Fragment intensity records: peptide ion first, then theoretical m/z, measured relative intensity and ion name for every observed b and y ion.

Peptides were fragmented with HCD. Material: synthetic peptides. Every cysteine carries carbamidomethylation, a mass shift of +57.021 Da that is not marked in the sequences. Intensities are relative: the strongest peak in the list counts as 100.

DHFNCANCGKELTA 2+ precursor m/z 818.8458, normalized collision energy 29
191.103	12	y2
253.093	100	b2
304.187	2	y3
400.162	40	b3
430.161	2	b7++
433.229	2	y4
514.204	14	b4
561.324	4	y5
602.735	4	b10++
618.346	6	y6
667.256	57	b11++
674.235	10	b5
723.798	35	b12++
745.272	13	b6
761.332	8	y13++
774.322	15	b13++
778.376	6	y7
859.315	15	b7
892.419	7	y8
963.456	5	y9
1019.346	11	b8
1076.367	17	b9
1123.487	7	y10
1204.462	5	b10
1237.530	10	y11
1384.598	9	y12

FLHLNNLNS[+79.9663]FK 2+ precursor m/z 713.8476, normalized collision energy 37
147.113	26	y1
261.160	5	b2
294.181	18	y2
398.219	100	b3
511.303	8	b4
583.771	3	y9++
625.346	7	b5
739.389	13	b6
802.349	7	y6
852.473	13	b7
916.392	6	y7
966.516	4	b8
1029.476	4	y8

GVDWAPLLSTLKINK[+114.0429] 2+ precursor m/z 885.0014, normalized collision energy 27
261.156	8	y1
272.124	4	b3
375.199	7	y2
458.203	7	b4
488.283	3	y3
529.241	35	b5
616.378	7	y4
620.885	19	y10++
626.293	1	b6
656.403	7	y11++
729.462	4	y5
739.377	3	b7
806.956	3	y13++
830.509	7	y6
852.461	6	b8
856.491	3	y14++
917.541	23	y7
939.493	1	b9
1030.625	11	y8
1143.710	4	y9
1240.762	100	y10
1311.799	14	y11
1394.804	4	b13
1508.847	4	b14

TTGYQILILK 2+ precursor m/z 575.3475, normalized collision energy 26
147.113	9	y1
203.103	46	b2
260.124	4	b3
260.197	15	y2
364.257	1	y6++
373.281	11	y3
423.187	3	b4
445.789	3	y7++
486.365	10	y4
524.824	14	y9++
551.246	2	b5
599.449	12	y5
664.330	2	b6
727.508	23	y6
777.414	3	b7
890.571	13	y7
947.592	100	y8
1048.640	6	y9

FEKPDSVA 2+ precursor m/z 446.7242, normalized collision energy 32
189.123	14	y2
277.118	36	b2
309.150	4	b5++
352.666	11	b6++
405.213	8	b3
488.235	16	y5
502.266	2	b4
616.330	34	y6
617.293	15	b5
704.325	100	b6
745.373	13	y7
803.393	12	b7

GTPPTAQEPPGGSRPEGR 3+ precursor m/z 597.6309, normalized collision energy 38
159.076	3	b2
175.119	8	y1
181.095	7	y3++
232.140	19	y2
408.210	1	y8++
456.736	9	y9++
458.236	12	y4
505.262	100	y10++
569.784	14	y11++
633.813	13	y12++
669.331	36	y13++
715.855	2	b15++
719.855	35	y14++
768.382	42	y15++
782.368	2	b8
808.887	1	b17++
815.412	1	y8
816.908	5	y16++
912.465	4	y9
1009.517	9	y10